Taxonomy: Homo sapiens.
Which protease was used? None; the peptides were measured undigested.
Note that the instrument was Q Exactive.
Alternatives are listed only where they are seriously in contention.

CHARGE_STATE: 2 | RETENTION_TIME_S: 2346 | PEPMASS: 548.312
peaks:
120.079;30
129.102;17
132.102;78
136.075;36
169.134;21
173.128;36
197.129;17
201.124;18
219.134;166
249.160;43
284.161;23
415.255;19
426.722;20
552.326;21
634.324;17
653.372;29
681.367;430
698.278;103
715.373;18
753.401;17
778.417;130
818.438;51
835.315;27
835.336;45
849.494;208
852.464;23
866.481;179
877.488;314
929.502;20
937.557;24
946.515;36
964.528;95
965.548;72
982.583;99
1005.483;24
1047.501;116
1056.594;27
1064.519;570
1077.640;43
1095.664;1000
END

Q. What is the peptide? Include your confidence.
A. RPLAGGEPVSL
ID confidence: very strong

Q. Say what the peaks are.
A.
132.102,y1
219.134,y2
415.255,y4
552.326,b6
681.367,b7
778.417,b8
877.488,b9
964.528,b10
201.124,y2-H2O
946.515,b10-H2O
653.372,a7
849.494,a9
284.161,internal PVS

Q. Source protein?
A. Glutathione peroxidase 1 (GPX1, P07203), residues 22 to 32.

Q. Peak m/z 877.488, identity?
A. You are looking at b9 at m/z 877.488, which corresponds to the first 9 residues (RPLAGGEPV), charge 1+.